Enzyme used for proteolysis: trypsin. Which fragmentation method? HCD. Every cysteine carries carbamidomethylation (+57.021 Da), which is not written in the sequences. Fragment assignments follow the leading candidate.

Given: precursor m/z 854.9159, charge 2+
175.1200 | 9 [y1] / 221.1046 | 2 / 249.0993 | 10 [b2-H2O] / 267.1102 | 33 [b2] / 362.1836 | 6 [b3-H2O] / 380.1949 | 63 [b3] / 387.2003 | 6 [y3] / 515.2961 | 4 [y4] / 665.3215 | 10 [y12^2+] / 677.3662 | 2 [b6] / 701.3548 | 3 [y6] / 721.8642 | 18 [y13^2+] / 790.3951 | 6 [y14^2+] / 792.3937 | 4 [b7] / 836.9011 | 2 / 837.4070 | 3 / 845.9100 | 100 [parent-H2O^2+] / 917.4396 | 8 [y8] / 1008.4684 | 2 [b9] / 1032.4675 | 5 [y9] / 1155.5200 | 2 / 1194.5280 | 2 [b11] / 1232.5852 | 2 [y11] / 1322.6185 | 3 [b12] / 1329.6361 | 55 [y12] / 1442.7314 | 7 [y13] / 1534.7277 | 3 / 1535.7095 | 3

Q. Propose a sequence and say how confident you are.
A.
- EHLPSIDSEGEKPDR (firm, 99%)